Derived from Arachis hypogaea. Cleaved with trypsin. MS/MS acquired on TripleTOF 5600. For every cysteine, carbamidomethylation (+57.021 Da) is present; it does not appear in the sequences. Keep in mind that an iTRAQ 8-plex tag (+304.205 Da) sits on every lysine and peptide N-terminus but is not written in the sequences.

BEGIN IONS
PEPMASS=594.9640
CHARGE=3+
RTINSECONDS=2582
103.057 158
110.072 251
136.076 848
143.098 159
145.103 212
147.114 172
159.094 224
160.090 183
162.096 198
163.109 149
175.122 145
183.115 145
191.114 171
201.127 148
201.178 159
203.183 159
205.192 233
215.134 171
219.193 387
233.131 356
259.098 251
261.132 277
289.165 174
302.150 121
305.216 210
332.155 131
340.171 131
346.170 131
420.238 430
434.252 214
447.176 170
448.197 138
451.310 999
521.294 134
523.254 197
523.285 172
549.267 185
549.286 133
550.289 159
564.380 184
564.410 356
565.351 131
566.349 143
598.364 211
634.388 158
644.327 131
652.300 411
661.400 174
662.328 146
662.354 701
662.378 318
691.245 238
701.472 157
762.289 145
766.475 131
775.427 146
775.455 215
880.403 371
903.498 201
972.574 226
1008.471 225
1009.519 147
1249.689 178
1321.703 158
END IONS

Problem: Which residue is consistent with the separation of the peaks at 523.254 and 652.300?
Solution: The interval measures 129.046 and matches glutamate (E), residue mass 129.043.

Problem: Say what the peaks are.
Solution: 420.24 b1 | 652.30 y5 | 880.40 y7 | 662.38 b3 | 1008.47 y8 | 775.46 b4 | 903.50 b5 | 523.25 y4 | 289.17 y2 | 175.12 y1 | 521.29 a2 | 549.29 b2

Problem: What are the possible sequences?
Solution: DELIQEVESFNR
Probability: 0.99